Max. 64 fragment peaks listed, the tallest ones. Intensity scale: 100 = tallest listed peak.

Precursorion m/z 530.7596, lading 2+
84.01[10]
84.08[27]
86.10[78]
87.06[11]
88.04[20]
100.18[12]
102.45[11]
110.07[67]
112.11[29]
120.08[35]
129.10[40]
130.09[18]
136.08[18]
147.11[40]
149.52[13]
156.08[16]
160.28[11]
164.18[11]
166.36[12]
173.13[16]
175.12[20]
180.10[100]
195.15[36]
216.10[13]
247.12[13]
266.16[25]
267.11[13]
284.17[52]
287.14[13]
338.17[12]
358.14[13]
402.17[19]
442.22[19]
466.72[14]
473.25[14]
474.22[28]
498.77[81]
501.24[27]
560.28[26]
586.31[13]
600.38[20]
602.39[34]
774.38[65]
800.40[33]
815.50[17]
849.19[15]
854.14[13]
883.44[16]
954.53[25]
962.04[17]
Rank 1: [Acetyl]-IMDVFEHK 40% / none of these 60%
Measured neutral mass: 1059.505 Da
Ions assigned: {"84.08": "Imm-K-NH3", "86.10": "Imm-L/I", "88.04": "Imm-D", "110.07": "Imm-H", "120.08": "Imm-F", "129.10": "y_1-H2O", "130.09": "y_1-NH3", "147.11": "y_1", "266.16": "y_2-H2O", "284.17": "y_2", "287.14": "b_2", "402.17": "b_3", "473.25": "a_4", "501.24": "b_4", "560.28": "y_4", "774.38": "y_6"}

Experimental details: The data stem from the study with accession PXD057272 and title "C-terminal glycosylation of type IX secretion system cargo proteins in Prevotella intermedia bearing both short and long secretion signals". The biological material was derived from Prevotella intermedia ATCC 25611 = DSM 20706. Conditions of this sample: strain: ATCC 25611; medium: brain-heart infusion and tryptic soy broth with hemin, vitamin K and cysteine; time: 24 h growth. The enzyme used for digestion was trypsin. Acquired on Orbitrap Fusion Lumos.